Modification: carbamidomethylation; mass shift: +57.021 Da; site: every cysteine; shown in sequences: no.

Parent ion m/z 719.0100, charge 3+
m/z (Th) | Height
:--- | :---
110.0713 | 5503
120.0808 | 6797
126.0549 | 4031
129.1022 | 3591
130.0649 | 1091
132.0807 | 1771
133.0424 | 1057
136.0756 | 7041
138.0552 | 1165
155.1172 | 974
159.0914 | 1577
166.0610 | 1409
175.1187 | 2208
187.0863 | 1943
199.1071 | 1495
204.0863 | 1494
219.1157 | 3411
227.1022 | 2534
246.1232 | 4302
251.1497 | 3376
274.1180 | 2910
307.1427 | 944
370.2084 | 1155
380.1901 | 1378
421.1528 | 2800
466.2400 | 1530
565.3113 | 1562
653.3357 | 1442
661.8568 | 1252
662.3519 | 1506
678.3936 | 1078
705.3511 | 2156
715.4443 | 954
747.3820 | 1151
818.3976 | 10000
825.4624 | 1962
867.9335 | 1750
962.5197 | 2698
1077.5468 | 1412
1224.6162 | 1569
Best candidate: SWM[Oxidation]VPEGQFDHFLVQYR, probability 99%
Molecular formula: C100H139N25O27S | Intensity explained: 64% | Bonds covered: 12 of 16 | Observed mass: 2154.008 Da | Residues the ladder does not order: S1-W2, P5-E6, G7-Q8, Q15-Y16
What each peak is:
175.1187  y1
466.2400  y3
565.3113  y4
678.3936  y5
825.4624  y6
962.5197  y7
1077.5468  y8
1224.6162  y9
705.3511  y11++
818.3976  y13++
867.9335  y14++
274.1180  b2
421.1528  b3
246.1232  a2
199.1071  int PE-CO
227.1022  int PE
110.0713  imm. H
120.0808  imm. F
136.0756  imm. Y
159.0914  imm. W

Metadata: The sample comes from Homo sapiens. Recorded for this sample: material: urine; clinical group: healthy; extract: protein fraction (ultrafiltration retentate, digested); fraction: fraction 7-9; method: LC-MS/MS, Q Exactive. These are HCD spectra.